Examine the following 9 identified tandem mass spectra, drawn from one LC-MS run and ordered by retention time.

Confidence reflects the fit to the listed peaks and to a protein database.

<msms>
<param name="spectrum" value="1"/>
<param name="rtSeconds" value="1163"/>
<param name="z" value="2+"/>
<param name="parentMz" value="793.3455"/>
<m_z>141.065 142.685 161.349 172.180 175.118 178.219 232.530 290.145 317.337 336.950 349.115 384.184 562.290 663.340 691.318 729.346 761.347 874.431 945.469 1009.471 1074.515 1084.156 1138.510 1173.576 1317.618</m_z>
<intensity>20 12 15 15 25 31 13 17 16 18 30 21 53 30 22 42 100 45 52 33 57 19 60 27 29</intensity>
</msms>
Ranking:
#1 GM[+15.9949]GSVEAM[+15.9949]QTGSKDR: near certain
Intensity explained: 74% | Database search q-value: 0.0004 | Source protein: Inosine-5'-monophosphate dehydrogenase (guaB, A5FHS6) | Observed mass: 1584.676 Da
Annotation:
mz,ion
175.118,y1
290.145,y2
562.290,y5
663.340,y6
1009.471,y9
1138.510,y10
691.318,y13++
349.115,b4
874.431,y8-CH4SO
945.469,y9-CH4SO
1074.515,y10-CH4SO
1173.576,y11-CH4SO
141.065,b2-CH4SO
384.184,b5-CH4SO
761.347,p-CH4SO++

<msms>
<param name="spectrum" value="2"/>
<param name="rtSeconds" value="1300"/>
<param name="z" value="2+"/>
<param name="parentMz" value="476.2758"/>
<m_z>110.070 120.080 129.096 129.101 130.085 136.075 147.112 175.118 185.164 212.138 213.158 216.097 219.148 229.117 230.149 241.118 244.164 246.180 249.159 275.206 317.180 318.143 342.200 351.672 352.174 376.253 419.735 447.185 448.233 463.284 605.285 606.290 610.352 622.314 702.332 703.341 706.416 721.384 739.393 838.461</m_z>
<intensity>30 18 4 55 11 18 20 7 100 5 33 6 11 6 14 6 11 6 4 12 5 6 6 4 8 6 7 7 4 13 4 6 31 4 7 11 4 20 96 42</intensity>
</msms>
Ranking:
#1 IVEFSTKK: near certain
Intensity explained: 75% | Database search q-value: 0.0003 | Source protein: Beta-lactamase (Fjoh_4697, A5FAS8) | Observed mass: 950.537 Da
Annotation:
mz,ion
147.112,y1
275.206,y2
376.253,y3
463.284,y4
610.352,y5
739.393,y6
838.461,y7
419.735,y7++
213.158,b2
342.200,b3
129.101,y1-H2O
130.085,y1-NH3
721.384,y6-H2O
185.164,a2
212.138,int. TK-H2O
229.117,int. VE
230.149,int. TK
317.180,int. STK
120.080,imm(F)

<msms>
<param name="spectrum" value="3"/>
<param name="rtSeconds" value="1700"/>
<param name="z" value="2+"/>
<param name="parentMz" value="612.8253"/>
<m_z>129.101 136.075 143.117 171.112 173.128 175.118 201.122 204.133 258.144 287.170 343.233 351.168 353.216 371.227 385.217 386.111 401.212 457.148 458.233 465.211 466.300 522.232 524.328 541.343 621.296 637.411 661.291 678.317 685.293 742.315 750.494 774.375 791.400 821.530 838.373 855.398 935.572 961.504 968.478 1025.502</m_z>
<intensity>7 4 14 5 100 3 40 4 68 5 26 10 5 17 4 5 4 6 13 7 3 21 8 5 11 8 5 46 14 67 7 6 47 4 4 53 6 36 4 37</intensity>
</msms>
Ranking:
#1 EC[+57.0215]NAIIHVLR: very likely
Intensity explained: 6% | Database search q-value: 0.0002 | Source protein: Ribosome-binding ATPase YchF (ychF, A5FH20) | Observed mass: 1223.636 Da
Annotation:
mz,ion
175.118,y1
524.328,y4
637.411,y5
750.494,y6
821.530,y7
935.572,y8
386.111,b3-H2O
457.148,b4-H2O
Probably co-isolated: TVGIIGYGNM[+15.9949]GK (2+, m/z 613.31): b2 201.122, y2 204.133, b3 258.144, y3 351.168, b4 371.227, y4 465.211, y5 522.232, y6 685.293, y7 742.315, y8 855.398, y9 968.478, y10 1025.502

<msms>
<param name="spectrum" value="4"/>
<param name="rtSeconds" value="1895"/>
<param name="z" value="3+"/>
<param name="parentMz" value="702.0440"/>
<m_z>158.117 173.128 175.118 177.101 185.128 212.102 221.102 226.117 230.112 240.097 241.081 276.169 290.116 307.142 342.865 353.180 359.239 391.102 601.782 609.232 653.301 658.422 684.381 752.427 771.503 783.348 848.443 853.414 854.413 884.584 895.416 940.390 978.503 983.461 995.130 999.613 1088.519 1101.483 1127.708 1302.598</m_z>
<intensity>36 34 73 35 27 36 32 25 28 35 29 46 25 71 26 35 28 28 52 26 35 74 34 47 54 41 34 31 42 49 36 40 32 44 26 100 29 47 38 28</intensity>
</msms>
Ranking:
#1 QEITETGAM[+15.9949]KDLLLELKR: very likely
Intensity explained: 35% | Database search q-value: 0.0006 | Source protein: Transcriptional regulator, XRE family (Fjoh_1968, A5FIG9) | Observed mass: 2103.110 Da
Annotation:
mz,ion
175.118,y1
658.422,y5
771.503,y6
884.584,y7
999.613,y8
1127.708,y9
752.427,y13++
240.097,b2-H2O
241.081,b2-NH3
353.180,b3-H2O
230.112,a2

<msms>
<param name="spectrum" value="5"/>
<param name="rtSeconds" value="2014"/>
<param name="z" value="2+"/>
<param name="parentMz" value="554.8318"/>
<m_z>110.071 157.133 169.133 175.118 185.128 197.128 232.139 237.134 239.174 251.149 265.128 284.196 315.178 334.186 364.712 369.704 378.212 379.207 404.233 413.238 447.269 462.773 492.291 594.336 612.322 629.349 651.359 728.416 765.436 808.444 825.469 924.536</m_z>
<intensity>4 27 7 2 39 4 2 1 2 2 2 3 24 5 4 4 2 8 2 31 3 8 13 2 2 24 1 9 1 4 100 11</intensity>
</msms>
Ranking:
#1 AIVPVHLFGR: near certain
Intensity explained: 96% | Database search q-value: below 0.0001 | Source protein: DegT/DnrJ/EryC1/StrS aminotransferase (Fjoh_1727, A5FJ51) | Observed mass: 1107.649 Da
Annotation:
mz,ion
175.118,y1
232.139,y2
379.207,y3
492.291,y4
629.349,y5
315.178,y5++
728.416,y6
364.712,y6++
825.469,y7
413.238,y7++
924.536,y8
462.773,y8++
185.128,b2
284.196,b3
612.322,y5-NH3
808.444,y7-NH3
157.133,a2
169.133,int. VP-CO
197.128,int. VP
237.134,int. VH
251.149,int. HL
334.186,int. PVH
447.269,int. PVHL
594.336,int. PVHLF
651.359,int. PVHLFG
110.071,imm(H)

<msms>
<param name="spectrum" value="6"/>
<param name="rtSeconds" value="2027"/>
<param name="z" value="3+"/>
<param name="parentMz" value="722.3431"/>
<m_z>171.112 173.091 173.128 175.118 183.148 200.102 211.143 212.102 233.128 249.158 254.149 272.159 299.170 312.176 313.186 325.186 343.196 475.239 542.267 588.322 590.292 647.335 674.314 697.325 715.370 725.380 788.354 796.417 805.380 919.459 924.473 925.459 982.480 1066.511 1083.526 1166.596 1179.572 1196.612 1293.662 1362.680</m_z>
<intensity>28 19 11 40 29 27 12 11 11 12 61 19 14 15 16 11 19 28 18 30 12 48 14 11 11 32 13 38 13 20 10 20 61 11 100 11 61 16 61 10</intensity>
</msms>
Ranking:
#1 NPDSLFNPTPYGFSHASSVK: very likely
Intensity explained: 14% | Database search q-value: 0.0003 | Source protein: Endoribonuclease L-PSP (Fjoh_2176, A5FHW3) | Observed mass: 2164.007 Da
Annotation:
mz,ion
715.370,y7
919.459,y9
1179.572,y11
590.292,y11++
212.102,b2
674.314,b6
788.354,b7

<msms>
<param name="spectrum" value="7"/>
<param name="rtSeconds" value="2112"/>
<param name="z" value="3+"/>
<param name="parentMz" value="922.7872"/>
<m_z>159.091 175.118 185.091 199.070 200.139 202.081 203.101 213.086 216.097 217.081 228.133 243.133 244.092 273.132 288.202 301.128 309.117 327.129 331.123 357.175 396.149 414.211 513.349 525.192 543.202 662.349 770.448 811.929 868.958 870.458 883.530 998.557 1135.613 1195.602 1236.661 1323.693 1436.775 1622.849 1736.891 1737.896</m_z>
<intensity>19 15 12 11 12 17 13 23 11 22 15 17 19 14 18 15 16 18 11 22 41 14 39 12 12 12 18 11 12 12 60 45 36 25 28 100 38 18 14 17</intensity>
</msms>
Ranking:
#1 ETNSELENINWISTHDLQEPLRK: very likely
Intensity explained: 83% | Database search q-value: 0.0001 | Observed mass: 2765.340 Da
Annotation:
mz,ion
513.349,y4
770.448,y6
883.530,y7
998.557,y8
1135.613,y9
1236.661,y10
1323.693,y11
662.349,y11++
1436.775,y12
1622.849,y13
811.929,y13++
1736.891,y14
868.958,y14++
200.139,y3-NH3++
213.086,b2-H2O
327.129,b3-H2O
543.202,b5-H2O
203.101,a2
199.070,int. SE-H2O
202.081,int. NS
216.097,int. TN
217.081,int. SE
228.133,int. NI
243.133,int. EL
244.092,int. EN
273.132,int. NW-CO
301.128,int. NW
331.123,int. NSE
357.175,int. LEN
414.211,int. INW
159.091,imm(W)
1737.896,y14 isotope

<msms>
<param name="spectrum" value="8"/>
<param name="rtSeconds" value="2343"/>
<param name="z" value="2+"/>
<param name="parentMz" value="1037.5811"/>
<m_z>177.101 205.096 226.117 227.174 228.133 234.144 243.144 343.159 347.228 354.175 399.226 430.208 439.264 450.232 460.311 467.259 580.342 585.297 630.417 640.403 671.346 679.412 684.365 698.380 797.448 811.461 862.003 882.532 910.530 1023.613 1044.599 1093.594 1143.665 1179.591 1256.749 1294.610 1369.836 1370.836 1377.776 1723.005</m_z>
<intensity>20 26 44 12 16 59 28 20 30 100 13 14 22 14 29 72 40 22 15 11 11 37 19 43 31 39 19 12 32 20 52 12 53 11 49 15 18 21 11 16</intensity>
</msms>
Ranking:
#1 GFFPGAQIIVGNKDAVLISK: near certain
Intensity explained: 59% | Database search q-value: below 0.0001 | Source protein: Beta-lactamase (Fjoh_4807, A5FAG4) | Observed mass: 2073.148 Da
Annotation:
mz,ion
234.144,y2
347.228,y3
460.311,y4
630.417,y6
1044.599,y10
1143.665,y11
1256.749,y12
1369.836,y13
1723.005,y17
862.003,y17++
205.096,b2
177.101,a2
226.117,int. PGA
354.175,int. PGAQ
467.259,int. PGAQI
580.342,int. PGAQII
1370.836,y13 isotope

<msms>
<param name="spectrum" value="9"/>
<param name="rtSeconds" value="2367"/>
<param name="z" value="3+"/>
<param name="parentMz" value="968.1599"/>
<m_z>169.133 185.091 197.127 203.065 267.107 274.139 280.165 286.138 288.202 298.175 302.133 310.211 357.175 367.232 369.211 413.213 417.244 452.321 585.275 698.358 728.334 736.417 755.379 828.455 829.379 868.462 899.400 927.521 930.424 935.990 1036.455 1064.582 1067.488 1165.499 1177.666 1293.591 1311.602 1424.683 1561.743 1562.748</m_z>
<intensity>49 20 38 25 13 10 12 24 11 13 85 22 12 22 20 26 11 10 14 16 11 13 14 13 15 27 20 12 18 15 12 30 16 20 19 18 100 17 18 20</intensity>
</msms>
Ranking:
#1 SDVLPVLGIGGYAVHIPFHTTWEHEK: very likely
Intensity explained: 59% | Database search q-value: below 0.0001 | Source protein: Haloacid dehalogenase domain protein hydrolase (Fjoh_0862, A5FLL7) | Observed mass: 2901.458 Da
Annotation:
mz,ion
413.213,y3
728.334,y5
829.379,y6
930.424,y7
1067.488,y8
1311.602,y10
1424.683,y11
1561.743,y12
203.065,b2
302.133,b3
1293.591,y10-H2O
274.139,a3
169.133,int. PV-CO
197.127,int. PV
267.107,int. EH
310.211,int. VLP
367.232,int. PVLG
1562.748,y12 isotope

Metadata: The sample originates from Flavobacterium johnsoniae UW101. Proteolysis was carried out with trypsin. The instrument in this experiment was Orbitrap Fusion Lumos.